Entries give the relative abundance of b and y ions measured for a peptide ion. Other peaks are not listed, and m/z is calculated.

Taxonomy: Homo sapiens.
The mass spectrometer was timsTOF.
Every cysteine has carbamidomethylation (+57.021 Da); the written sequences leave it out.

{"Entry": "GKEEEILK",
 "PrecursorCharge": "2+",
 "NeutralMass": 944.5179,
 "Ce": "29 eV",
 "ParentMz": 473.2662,
 "x": [260.197, 315.166, 373.281, 502.324, 573.251, 631.366, 686.336, 760.409, 799.420],
 "int": [36, 43, 39, 19, 20, 17, 20, 100, 19],
 "label": ["y2", "b3", "y3", "y4", "b5", "y5", "b6", "y6", "b7"]}

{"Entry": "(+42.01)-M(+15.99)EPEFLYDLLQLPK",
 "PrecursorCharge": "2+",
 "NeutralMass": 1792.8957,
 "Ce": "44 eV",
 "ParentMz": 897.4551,
 "x": [244.166, 357.250, 545.191, 598.392, 692.260, 711.476, 805.344, 826.503, 968.407, 989.567, 1083.434, 1102.651, 1550.745, 1604.857],
 "int": [63, 29, 31, 12, 65, 29, 24, 11, 18, 100, 23, 14, 23, 18],
 "label": ["y2", "y3", "b4", "y5", "b5", "y6", "b6", "y7", "b7", "y8", "b8", "y9", "b12", "y13"]}

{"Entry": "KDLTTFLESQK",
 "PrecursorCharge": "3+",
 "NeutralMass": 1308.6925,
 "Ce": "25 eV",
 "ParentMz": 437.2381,
 "x": [362.203, 376.203, 491.246, 559.309, 604.330, 706.377],
 "int": [85, 85, 100, 83, 63, 52],
 "label": ["y3", "y6++", "y4", "b5", "y5", "b6"]}

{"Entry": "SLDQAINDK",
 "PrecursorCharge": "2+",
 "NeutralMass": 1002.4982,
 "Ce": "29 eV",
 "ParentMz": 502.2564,
 "x": [201.123, 262.140, 316.150, 376.183, 444.209, 489.267, 515.246, 560.304, 628.330, 688.362, 742.373, 803.389, 916.473],
 "int": [6, 15, 5, 14, 10, 9, 25, 12, 13, 20, 8, 100, 14],
 "label": ["b2", "y2", "b3", "y3", "b4", "y4", "b5", "y5", "b6", "y6", "b7", "y7", "y8"]}

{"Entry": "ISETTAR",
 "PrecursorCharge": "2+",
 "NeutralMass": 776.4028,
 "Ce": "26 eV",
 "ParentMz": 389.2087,
 "x": [246.156, 347.204, 448.251, 577.294, 664.326],
 "int": [14, 28, 65, 62, 100],
 "label": ["y2", "y3", "y4", "y5", "y6"]}

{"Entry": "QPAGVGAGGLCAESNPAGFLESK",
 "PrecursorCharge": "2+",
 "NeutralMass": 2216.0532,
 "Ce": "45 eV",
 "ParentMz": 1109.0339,
 "x": [363.187, 476.271, 751.398, 808.431, 848.451, 962.494, 1049.526, 1249.606],
 "int": [62, 100, 88, 64, 33, 85, 40, 34],
 "label": ["y3", "y4", "y7", "b10", "y8", "y9", "y10", "y12"]}

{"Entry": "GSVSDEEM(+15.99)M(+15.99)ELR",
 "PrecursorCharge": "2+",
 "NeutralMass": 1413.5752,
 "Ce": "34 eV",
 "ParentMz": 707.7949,
 "x": [288.203, 417.246, 564.281, 704.273, 711.316, 840.359, 969.402, 1084.429, 1171.461, 1270.529],
 "int": [58, 19, 46, 25, 54, 27, 29, 60, 100, 41],
 "label": ["y2", "y3", "y4", "b7", "y5", "y6", "y7", "y8", "y9", "y10"]}

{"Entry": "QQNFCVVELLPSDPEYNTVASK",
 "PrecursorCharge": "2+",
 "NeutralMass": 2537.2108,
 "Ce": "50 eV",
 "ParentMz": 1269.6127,
 "x": [404.250, 876.403, 1008.500, 1118.530, 1123.527, 1231.614, 1307.611, 1415.699, 1530.726, 1662.822],
 "int": [83, 76, 31, 100, 81, 32, 57, 27, 31, 25],
 "label": ["y4", "b7", "y9", "b9", "y10", "b10", "y12", "b12", "b13", "y15"]}

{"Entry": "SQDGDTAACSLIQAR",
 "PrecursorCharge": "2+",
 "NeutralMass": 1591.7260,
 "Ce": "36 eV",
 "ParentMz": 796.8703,
 "x": [246.156, 331.125, 374.215, 388.146, 487.299, 503.173, 600.383, 604.221, 675.258, 687.415, 746.295, 847.445, 906.326, 918.483, 989.520, 993.358, 1090.567, 1106.442, 1205.594, 1219.526, 1262.616, 1347.584, 1377.643, 1418.622],
 "int": [30, 47, 50, 15, 20, 56, 45, 57, 52, 12, 32, 100, 17, 29, 95, 17, 26, 19, 21, 26, 13, 17, 12, 26],
 "label": ["y2", "b3", "y3", "b4", "y4", "b5", "y5", "b6", "b7", "y6", "b8", "y7", "b9", "y8", "y9", "b10", "y10", "b11", "y11", "b12", "y12", "b13", "y13", "b14"]}